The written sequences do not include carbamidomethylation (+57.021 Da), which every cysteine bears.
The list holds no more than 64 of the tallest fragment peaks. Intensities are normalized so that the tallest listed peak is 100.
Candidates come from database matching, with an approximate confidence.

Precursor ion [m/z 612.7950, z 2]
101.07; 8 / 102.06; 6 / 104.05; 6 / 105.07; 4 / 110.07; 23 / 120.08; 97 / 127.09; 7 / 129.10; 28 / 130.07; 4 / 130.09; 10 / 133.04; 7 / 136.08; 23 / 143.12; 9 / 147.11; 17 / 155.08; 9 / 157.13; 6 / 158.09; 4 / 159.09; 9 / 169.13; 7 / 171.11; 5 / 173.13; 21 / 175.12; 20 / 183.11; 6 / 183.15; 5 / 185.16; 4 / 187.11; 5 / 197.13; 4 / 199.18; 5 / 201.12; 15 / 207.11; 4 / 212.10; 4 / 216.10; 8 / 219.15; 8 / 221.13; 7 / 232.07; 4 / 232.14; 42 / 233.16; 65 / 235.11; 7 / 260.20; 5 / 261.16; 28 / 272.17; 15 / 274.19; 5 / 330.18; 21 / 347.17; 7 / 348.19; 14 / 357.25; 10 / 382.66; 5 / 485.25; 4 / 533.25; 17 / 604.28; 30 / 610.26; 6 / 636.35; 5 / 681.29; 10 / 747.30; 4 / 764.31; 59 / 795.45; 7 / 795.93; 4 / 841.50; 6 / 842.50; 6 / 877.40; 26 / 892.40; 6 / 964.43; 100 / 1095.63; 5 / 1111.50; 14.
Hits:
1. LFSLCAWDGR - almost certain, 99%
Calculated mass: 1223.5757 Da | Intensity explained: 66% | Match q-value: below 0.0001 | Protein match: Metal transporter CNNM1 (Cnnm1, Q0GA42) | Position in protein: 183-192 | Species: Mus musculus | Measured neutral mass: 1223.575 Da
Explained peaks: 120.08: Imm-F, 133.04: Imm-C(cam), 158.09: y1-NH3, 159.09: Imm-W, 173.13: internal-SL-CO, 175.12: y1, 183.11: internal-SL-H2O, 201.12: internal-SL, 207.11: internal-FS-CO, 232.07: internal-CA, 232.14: y2, 233.16: a2, 235.11: internal-FS, 261.16: b2, 330.18: b3-H2O, 347.17: y3, 348.19: b3, 382.66: y6 2+, 533.25: y4, 604.28: y5, 764.31: y6, 877.40: y7, 964.43: y8, 1111.50: y9

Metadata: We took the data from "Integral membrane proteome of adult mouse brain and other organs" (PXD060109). The sample under study is from Mus musculus. Sample conditions: genotype: wild type; material: forebrain; extract: integral membrane fraction (carbonate-extracted); time: adult. For digestion, trypsin was used.